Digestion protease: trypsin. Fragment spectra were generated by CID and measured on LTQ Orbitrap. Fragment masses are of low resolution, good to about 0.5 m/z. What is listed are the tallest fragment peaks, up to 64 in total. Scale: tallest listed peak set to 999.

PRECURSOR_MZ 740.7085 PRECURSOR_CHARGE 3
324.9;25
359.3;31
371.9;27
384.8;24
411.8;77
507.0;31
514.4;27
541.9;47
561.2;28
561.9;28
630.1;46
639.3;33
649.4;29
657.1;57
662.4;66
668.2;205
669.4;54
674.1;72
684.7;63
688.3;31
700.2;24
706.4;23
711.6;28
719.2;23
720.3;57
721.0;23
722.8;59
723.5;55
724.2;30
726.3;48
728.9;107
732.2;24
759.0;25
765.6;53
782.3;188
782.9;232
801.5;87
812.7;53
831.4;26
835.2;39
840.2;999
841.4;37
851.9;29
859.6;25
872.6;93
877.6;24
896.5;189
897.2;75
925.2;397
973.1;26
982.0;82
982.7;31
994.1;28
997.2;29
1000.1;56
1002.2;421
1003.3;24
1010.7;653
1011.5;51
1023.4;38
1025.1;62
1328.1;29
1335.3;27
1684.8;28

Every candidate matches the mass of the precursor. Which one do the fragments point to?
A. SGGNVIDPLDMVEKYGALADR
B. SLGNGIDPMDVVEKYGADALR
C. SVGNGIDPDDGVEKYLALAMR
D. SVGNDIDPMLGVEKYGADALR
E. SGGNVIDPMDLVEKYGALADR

Choice B (SLGNGIDPMDVVEKYGADALR). The number of matched b and y ions is 5 for A, 17 for B, 3 for C, 6 for D and 4 for E.

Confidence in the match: 0.99
Ion assignments: 359.3 = y3, 782.3 = y14++, 840.2 = y15++, 896.5 = y16++, 925.2 = y17++, 982.0 = y18++, 1010.7 = y19++, 1023.4 = b20++, 639.3 = b7-H2O, 668.2 = y12++ or y19-H2O+++